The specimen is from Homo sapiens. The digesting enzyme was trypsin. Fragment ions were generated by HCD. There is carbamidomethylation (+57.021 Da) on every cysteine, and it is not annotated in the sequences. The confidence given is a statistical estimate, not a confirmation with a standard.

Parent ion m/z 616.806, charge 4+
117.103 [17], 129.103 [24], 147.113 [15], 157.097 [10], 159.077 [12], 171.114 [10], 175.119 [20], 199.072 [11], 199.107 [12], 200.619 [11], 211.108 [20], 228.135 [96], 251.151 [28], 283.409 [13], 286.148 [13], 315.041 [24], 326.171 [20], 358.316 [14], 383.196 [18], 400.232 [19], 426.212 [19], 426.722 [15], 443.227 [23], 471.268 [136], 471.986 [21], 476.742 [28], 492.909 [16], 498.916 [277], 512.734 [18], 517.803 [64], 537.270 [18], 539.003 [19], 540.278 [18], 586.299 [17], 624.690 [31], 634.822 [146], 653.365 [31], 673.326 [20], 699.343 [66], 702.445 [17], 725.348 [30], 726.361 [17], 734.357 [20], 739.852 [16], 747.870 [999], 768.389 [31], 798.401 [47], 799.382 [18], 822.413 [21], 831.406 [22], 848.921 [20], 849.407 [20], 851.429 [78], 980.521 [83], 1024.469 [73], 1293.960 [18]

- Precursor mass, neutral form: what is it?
  Result 2463.195 Da; calc: (m/z − 1.00728) × 4.

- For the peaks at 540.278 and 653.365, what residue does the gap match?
  Gap of 113.087 observed, consistent with residue mass 113.084 for leucine or isoleucine (L/I).

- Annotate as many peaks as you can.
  [(159.08, "internal GT"), (171.11, "internal TP-28"), (175.12, "y1"), (199.11, "internal TP"), (200.62, "y3^2"), (211.11, "b2-17"), (228.14, "b2"), (286.15, "y2-17"), (326.17, "internal PLD"), (383.20, "internal GPLD"), (400.23, "y3"), (443.23, "b5"), (471.27, "y4"), (498.92, "y14^3"), (540.28, "b6"), (586.30, "y5"), (634.82, "y12^2"), (653.37, "b7"), (673.33, "y6"), (699.34, "y13^2"), (747.87, "y14^2"), (768.39, "b8"), (798.40, "y15^2"), (848.92, "y16^2"), (851.43, "b9-18")]

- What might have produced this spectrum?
  - VQGTGPLDTTPEGRPGEVSDAPQR: 99%